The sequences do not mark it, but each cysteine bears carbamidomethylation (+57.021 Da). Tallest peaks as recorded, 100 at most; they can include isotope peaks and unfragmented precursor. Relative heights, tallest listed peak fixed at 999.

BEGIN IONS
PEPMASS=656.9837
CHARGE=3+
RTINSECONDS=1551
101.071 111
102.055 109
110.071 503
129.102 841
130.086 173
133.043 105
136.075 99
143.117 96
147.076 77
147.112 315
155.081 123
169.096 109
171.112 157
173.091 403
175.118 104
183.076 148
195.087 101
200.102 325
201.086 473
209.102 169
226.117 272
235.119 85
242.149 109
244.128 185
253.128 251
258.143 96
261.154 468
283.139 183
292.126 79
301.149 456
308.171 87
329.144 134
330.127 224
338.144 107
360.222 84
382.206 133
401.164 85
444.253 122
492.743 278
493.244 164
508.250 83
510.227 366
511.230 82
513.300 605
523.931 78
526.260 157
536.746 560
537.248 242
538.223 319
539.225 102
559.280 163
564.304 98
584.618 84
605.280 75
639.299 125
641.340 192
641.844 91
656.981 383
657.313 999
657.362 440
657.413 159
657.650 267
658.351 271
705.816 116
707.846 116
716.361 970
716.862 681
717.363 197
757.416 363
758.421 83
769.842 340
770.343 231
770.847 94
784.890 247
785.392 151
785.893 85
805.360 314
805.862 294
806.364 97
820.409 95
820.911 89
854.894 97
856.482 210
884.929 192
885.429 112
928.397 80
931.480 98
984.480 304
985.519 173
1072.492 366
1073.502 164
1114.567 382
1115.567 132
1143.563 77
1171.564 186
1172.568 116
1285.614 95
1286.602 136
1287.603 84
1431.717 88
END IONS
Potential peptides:
- AEEAHPLDRFDEQAVNK (confidence 0.99)
Modified residues: none | Calculated monoisotopic mass: 1967.9337 Da | Matched intensity: 47% | Bond coverage: 9 of 16 | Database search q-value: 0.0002 | Precursor neutral mass: 1967.929 Da | Specificity: one end was not made by the enzyme | Order not fixed by the main ion series: A1-E2, P6-E12
Labelled peaks: {"101.071": "immonium Q", "102.055": "immonium E", "110.071": "immonium H", "129.102": "y1-H2O", "130.086": "y1-NH3", "147.112": "y1", "173.091": "a2", "183.076": "b2-H2O", "201.086": "b2", "244.128": "y2-NH3", "261.154": "y2", "329.144": "int EQA", "330.127": "b3", "338.144": "int EAH", "360.222": "y3", "401.164": "b4", "510.227": "a5", "511.230": "a5 M+1", "538.223": "b5", "539.225": "b5 M+1", "656.981": "precursor+++", "705.816": "b12++", "707.846": "y12-NH3++", "716.361": "y12++", "716.862": "y12++ M+1", "717.363": "y12++ M+2", "769.842": "b13++", "770.343": "b13++ M+1", "770.847": "b13++ M+2", "784.890": "y13++", "785.392": "y13++ M+1", "785.893": "y13++ M+2", "805.360": "b14++", "805.862": "b14++ M+1", "806.364": "b14++ M+2", "820.409": "y14++", "820.911": "y14++ M+1", "854.894": "b15++", "884.929": "y15++", "885.429": "y15++ M+1", "1431.717": "y12"}

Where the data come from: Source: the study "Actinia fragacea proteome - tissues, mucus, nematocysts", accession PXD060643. Derived from Actinia fragacea. Sample conditions: extract: SDT buffer protein extract, trypsin digest. Proteins were proteolysed with trypsin. MS/MS acquired on Q Exactive HF.